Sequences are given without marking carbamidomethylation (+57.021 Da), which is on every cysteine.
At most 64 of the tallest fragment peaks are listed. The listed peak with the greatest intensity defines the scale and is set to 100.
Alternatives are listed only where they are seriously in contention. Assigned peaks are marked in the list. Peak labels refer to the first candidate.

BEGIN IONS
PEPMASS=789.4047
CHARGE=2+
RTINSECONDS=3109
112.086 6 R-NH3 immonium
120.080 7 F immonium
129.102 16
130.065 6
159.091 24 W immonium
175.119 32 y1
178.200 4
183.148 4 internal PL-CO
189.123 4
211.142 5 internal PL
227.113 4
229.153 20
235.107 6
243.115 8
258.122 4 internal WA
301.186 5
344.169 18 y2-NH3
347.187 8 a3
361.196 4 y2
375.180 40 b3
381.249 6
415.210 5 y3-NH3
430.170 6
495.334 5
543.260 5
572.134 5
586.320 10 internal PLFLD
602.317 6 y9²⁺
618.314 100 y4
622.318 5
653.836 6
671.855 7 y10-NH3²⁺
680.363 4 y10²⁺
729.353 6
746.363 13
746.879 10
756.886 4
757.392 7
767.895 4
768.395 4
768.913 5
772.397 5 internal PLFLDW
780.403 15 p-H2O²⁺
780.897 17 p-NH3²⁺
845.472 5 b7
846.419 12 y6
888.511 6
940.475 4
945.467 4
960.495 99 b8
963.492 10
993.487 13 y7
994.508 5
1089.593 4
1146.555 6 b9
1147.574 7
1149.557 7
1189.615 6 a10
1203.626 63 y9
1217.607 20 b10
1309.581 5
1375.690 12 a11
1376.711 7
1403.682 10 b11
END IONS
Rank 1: MSRPLFLDWAWR [0.99]
PTMs: none | Precursor mass error: -1.5 ppm | Cleavages seen: 9 of 11 | Observed mass: 1576.795 Da | Order not fixed by the main ion series: M1-S2, P4-L5

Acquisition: Conditions of this sample: run type: standard. Fragmentation was done with HCD. Sample: chemically synthesised peptides.